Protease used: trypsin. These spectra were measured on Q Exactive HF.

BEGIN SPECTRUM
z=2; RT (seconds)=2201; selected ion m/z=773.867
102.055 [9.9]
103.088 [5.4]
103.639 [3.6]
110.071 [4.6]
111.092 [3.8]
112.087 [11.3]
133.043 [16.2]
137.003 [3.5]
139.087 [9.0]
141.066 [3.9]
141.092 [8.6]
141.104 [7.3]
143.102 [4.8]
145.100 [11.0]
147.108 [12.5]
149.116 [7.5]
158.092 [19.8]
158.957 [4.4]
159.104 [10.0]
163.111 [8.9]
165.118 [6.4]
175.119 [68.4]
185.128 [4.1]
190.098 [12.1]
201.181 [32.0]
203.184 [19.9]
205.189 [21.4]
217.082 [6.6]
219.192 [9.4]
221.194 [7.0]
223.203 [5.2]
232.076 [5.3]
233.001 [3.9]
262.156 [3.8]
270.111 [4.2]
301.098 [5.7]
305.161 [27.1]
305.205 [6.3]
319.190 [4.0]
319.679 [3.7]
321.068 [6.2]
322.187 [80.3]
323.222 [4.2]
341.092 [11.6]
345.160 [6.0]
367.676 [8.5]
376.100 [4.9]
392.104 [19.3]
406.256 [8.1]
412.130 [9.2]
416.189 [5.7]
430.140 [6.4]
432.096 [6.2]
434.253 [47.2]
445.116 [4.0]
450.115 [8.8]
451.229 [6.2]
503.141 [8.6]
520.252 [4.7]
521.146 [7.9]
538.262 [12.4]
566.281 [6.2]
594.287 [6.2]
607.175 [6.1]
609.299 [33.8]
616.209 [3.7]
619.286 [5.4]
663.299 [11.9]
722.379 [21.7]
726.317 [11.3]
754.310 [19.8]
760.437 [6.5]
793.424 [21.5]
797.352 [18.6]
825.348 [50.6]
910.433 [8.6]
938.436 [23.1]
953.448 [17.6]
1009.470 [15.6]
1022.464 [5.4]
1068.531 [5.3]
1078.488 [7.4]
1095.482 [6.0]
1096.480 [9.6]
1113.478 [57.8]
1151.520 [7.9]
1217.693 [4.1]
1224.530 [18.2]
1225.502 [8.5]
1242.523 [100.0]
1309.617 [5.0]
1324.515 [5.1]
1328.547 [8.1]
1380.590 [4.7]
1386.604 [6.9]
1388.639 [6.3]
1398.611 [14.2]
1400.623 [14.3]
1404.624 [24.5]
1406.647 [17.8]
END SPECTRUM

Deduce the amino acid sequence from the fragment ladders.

A neutral mass of 1545.719 Da follows from the precursor at m/z 773.867 with charge 2+.

y series (read from the C-terminus; start 19.018, water plus a proton):
y1 175.119: +156.101 = R
y2 322.187: +147.068 = F
y3 451.229: +129.042 = E
y4 538.262: +87.033 = S
y5 609.299: +71.037 = A
y6 722.379: +113.080 = L/I
y7 793.424: +71.045 = A
y8 953.448: +160.024 = C(+57.02)
y9 1113.478: +160.030 = C(+57.02)
Remainder from the last y ion to MH+: 433.25 = E with the terminal +304.21

b ions, from the N-terminus, starting at a proton (1.007):
b1 434.253: +433.246 = E with the terminal +304.21
b2 594.287: +160.034 = C(+57.02)
b3 754.310: +160.023 = C(+57.02)
b4 825.348: +71.038 = A
b5 938.436: +113.088 = L/I
b6 1009.470: +71.034 = A

The peptide matched here is [iTRAQ8plex]-EC[Carbamidomethyl]C[Carbamidomethyl]AIASEFR; its mass is calculated as 1545.722 Da. Note that the steps do not separate L from I.

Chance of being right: 99%
What each peak is: y2 (322.187) | y1 (175.119) | y9 (1113.478) | b4 (825.348) | b1 (434.253) | y5 (609.299) | y2-NH3 (305.161) | b5 (938.436) | y6 (722.379) | y7 (793.424) | b3 (754.310) | y1-NH3 (158.092) | internal C[Carbamidomethyl]C[Carbamidomethyl]A (392.104) | a4 (797.352) | y8 (953.448) | imm. C(cam) (133.043) | b6 (1009.470) | y4 (538.262) | a3 (726.317) | imm. R-NH3 (112.087) | imm. E (102.055) | a1 (406.256) | b7-H2O (1078.488) | internal SE (217.082) | a2 (566.281) | internal C[Carbamidomethyl]C[Carbamidomethyl] (321.068) | b2 (594.287) | y3 (451.229) | internal C[Carbamidomethyl]AI (345.160) | y9-H2O (1095.482) | internal C[Carbamidomethyl]A (232.076) | y4-H2O (520.252) | internal AI (185.128)